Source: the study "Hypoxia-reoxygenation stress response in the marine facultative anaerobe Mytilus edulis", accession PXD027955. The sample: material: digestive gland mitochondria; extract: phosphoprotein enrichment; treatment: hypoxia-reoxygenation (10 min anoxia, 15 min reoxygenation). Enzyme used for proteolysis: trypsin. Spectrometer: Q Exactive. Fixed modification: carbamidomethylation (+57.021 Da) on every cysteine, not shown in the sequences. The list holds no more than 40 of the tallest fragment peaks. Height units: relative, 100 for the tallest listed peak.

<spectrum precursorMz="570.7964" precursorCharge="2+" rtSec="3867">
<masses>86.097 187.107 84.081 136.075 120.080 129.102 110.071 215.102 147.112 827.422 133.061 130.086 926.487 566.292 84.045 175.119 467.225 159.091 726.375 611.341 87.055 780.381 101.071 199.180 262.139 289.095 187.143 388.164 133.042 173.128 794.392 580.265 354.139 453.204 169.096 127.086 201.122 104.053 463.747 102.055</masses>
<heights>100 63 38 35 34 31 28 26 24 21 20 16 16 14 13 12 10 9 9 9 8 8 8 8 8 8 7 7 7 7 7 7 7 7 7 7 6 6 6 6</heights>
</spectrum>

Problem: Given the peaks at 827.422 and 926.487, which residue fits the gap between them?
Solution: Gap of 99.065 observed, consistent with residue mass 99.068 for valine (V).

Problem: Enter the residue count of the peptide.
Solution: 10 residues long.

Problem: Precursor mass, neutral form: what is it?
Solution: It is 1139.578 Da, since (m/z − 1.00728) × 2 gives that value.

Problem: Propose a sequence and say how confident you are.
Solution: DVVTDHLVDK - secure

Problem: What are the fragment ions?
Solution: 147.112 y(1); 262.139 y(2); 611.341 y(5); 726.375 y(6); 827.422 y(7); 926.487 y(8); 463.747 y(8)++; 215.102 b(2); 780.381 b(7); 129.102 y(1)-H2O; 130.086 y(1)-NH3; 187.107 a(2); 173.128 internal VT-CO; 201.122 internal VT; 354.139 internal TDH; 453.204 internal VTDH; 467.225 internal TDHL; 84.081 immonium K-NH3; 86.097 immonium L/I; 110.071 immonium H

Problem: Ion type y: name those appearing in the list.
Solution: y1, y2, y5, y6, y7 and y8.

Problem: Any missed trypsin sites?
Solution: Missed cleavages: none.

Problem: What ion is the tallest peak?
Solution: The peak at m/z 86.097 is immonium L/I: the immonium ion of leucine or isoleucine.

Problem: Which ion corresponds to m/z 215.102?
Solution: The m/z 215.102 peak is b(2), meaning the first 2 residues (DV), charge 1+.